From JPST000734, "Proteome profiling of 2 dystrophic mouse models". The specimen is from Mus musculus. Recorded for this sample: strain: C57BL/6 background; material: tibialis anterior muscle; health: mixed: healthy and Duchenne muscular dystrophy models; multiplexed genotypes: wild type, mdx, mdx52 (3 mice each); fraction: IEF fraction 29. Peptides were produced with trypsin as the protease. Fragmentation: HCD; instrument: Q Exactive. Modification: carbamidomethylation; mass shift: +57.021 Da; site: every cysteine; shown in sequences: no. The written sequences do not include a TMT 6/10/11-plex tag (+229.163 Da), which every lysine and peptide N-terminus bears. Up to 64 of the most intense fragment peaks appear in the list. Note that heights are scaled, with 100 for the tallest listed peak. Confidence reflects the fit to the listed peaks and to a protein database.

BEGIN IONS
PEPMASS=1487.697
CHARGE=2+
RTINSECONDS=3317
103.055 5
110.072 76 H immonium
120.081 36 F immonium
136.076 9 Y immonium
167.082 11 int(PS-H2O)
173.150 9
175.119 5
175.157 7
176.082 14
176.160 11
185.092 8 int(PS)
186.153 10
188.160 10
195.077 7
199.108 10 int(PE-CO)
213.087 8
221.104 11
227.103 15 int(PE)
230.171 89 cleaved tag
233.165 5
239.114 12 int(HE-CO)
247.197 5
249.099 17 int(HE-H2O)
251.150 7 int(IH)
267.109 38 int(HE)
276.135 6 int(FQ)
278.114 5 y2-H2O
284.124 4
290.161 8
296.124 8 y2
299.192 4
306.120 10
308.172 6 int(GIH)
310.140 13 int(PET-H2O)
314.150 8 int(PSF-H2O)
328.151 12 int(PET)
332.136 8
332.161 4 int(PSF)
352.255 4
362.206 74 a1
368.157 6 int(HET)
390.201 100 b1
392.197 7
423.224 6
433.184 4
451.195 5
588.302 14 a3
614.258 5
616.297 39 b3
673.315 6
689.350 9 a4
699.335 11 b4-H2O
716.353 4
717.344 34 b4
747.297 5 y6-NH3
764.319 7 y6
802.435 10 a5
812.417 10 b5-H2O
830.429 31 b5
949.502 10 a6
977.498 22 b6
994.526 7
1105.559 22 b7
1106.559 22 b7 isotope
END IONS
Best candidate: CPETLFQPSFIGM[Oxidation]ESAGIHETTYN - 0.85 or something else - 0.15
Calculated monoisotopic mass: 2973.3728 Da
Backbone bonds with an ion: 8 of 23
Termini: one end was not made by the enzyme
Residues whose order the peaks leave open: P2-E3, P8-I18, H19-T22, Y23-N24